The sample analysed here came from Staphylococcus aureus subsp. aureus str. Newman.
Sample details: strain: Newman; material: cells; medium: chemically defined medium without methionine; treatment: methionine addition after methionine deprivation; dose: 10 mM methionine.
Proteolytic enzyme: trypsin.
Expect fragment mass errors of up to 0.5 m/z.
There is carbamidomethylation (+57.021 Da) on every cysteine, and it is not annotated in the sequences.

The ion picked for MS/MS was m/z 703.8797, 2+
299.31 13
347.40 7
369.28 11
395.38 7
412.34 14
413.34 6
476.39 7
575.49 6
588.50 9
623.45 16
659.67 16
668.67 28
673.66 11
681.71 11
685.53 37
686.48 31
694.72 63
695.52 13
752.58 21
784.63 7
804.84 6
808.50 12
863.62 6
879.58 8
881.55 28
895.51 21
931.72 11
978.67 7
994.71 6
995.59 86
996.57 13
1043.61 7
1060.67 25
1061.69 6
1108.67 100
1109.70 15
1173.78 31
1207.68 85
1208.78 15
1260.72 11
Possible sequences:
1. AKVINEEFEISK 99%
Molecular formula: C63H103N15O21
Monoisotopic mass: 1405.7453 Da
Mass error: -0.3 ppm
Explained intensity: 78%
Observed mass: 1405.745 Da
Residues the ladder does not order: none
Identified fragments: 347.40 -> y3 | 476.39 -> y4 | 623.45 -> y5 | 752.58 -> y6 | 881.55 -> y7 | 995.59 -> y8 | 1108.67 -> y9 | 1207.68 -> y10 | 668.67 -> y11²⁺ | 299.31 -> b3 | 412.34 -> b4 | 784.63 -> b7 | 931.72 -> b8 | 1060.67 -> b9 | 1173.78 -> b10 | 1260.72 -> b11 | 863.62 -> y7-H2O | 978.67 -> y8-NH3 | 659.67 -> y11-H2O²⁺ | 395.38 -> b4-NH3 | 1043.61 -> b9-NH3 | 694.72 -> parent-H2O²⁺ | 996.57 -> y8 iso1 | 1061.69 -> b9 iso1 | 1109.70 -> y9 iso1 | 1208.78 -> y10 iso1